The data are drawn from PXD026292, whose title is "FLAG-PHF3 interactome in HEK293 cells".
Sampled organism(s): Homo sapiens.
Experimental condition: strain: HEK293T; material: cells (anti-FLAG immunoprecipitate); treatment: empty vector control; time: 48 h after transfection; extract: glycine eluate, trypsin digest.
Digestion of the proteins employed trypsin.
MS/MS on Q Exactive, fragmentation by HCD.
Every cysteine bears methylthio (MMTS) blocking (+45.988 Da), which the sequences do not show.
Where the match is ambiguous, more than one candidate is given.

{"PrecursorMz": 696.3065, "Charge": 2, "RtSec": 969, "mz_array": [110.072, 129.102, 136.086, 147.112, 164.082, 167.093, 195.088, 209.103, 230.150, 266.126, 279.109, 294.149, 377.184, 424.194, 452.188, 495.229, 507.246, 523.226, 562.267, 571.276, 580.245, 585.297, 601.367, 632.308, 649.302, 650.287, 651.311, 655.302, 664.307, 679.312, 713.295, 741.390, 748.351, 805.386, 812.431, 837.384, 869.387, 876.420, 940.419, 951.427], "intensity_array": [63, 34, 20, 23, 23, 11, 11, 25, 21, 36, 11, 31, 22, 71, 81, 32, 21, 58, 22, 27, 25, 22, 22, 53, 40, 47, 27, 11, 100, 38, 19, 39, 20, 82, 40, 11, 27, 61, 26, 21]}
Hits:
1. ADAGHAGVSANM(ox)M(ox)K	confident
Mods: oxidation on M12 and oxidation on M13
Intensity explained: 66%
Bonds covered: 8 of 13
Protein: Spindlin-1 (SPIN1, Q9Y657)
Protein positions: 15-28
Ion assignments:
imm. H 110.072
y1-H2O 129.102
y1 147.112
y2-CH4SO 230.150
internal-AGH 266.126
y2 294.149
y3-CH4SO 377.184
a5 424.194
b5 452.188
a6 495.229
b6 523.226
y5-CH4SO 562.267
b7 580.245
parent-CH4SO^2 664.307
b8 679.312
y6 713.295
y8-CH4SO 805.386
b10 837.384
y8 869.387
y9-CH4SO 876.420
y9 940.419
b11 951.427